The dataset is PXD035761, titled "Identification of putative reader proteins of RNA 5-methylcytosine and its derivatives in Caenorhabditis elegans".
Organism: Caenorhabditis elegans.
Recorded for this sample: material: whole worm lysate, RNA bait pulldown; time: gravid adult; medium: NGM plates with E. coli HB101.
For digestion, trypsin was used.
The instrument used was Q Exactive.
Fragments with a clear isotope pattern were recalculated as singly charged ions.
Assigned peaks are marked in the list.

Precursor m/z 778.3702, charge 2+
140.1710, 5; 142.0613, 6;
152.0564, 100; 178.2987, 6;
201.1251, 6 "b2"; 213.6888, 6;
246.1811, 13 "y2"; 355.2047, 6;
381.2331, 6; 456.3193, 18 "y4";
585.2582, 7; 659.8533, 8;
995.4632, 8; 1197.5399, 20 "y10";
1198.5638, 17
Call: ISSASDSEYC(cam)PIVK
Match confidence: fairly confident, 90%
Modifications: carbamidomethylation on C10 | Molecular formula: C66H106N16O25S | Monoisotopic mass: 1554.7236 Da | Error: +1.5 ppm | Backbone bonds with an ion: 4 of 13 | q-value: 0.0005 | Protein match: GATOR2 complex protein MIO zinc-ribbon like domain-containing protein (CELE_F39C12.1, O61201) | Protein positions: 2244-2257 | Neutral mass: 1554.726 Da | Order not shown by the fragments: I1-S2, S3-A4, S5-C10, P11-I12, V13-K14